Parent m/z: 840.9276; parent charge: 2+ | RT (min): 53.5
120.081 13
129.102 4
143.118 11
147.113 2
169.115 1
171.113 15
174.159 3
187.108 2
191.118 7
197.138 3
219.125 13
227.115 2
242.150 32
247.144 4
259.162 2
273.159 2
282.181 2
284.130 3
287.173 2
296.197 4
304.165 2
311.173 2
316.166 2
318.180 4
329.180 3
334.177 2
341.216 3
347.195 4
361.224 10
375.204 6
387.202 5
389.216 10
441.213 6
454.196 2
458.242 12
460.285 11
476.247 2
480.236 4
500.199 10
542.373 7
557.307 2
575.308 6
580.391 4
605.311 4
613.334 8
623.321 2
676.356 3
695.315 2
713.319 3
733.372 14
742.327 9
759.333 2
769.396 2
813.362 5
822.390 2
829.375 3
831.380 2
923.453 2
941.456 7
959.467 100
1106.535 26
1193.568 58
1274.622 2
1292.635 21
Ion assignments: 147.113 is y1 +K; 347.195 is y3 +EA; 676.356 is y6 +TDI; 733.372 is y7 +G; 959.467 is y9 +PE; 480.236 is y9++; 1193.568 is y11 +SF; 1292.635 is y12 +V; 171.113 is b2 +GI; 242.150 is b3 +A; 389.216 is b4 +F; 129.102 is y1-H2O; 329.180 is y3-H2O; 941.456 is y9-H2O; 1274.622 is y12-H2O; 557.307 is b6-H2O; 143.118 is a2; 361.224 is a4; 187.108 is int. VS; 247.144 is int. FV; 316.166 is int. FVS-H2O; 318.180 is int. AFV; 334.177 is int. FVS; 500.199 is int. PEGTD; 120.081 is Imm-F
Sequence: GIAFVSFPEGTDIEAK [very high, 99%]
Molecular formula: C77H117N17O25
Intensity explained: 65%
Bonds covered: 9 of 15
Neutral mass: 1679.841 Da
Residues the ladder does not order: G1-I2, S6-F7, P8-E9, T11-I13, E14-A15

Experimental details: The digest was prepared with trypsin.